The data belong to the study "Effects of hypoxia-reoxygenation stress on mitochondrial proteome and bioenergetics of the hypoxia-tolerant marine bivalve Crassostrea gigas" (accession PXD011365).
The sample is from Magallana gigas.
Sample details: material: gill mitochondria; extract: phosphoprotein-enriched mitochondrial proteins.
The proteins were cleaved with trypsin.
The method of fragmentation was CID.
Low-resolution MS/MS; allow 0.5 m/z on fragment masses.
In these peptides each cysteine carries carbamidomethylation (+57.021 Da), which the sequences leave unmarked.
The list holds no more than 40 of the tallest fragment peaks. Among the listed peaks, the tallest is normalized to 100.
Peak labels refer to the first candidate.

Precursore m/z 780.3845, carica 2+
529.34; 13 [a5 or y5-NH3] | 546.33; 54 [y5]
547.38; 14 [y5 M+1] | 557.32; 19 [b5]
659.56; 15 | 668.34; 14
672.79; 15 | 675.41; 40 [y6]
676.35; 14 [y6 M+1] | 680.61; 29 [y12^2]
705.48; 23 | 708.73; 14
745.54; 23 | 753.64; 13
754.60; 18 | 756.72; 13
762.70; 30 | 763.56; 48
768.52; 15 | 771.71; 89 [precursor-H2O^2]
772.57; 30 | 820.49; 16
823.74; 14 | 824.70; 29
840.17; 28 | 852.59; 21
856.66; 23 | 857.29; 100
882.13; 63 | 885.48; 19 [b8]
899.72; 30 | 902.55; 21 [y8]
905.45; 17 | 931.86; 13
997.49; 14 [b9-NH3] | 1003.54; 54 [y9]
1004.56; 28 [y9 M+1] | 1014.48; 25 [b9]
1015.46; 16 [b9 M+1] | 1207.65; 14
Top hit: AEQDITNLEGTVNR [0.90]
PTMs: none
Elemental formula: C63H106N20O26
Theoretical neutral mass: 1558.7587 Da
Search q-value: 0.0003
Observed mass: 1558.754 Da
Order taken from the database: A1-E2, Q3-I5, N7-L8, G10-R14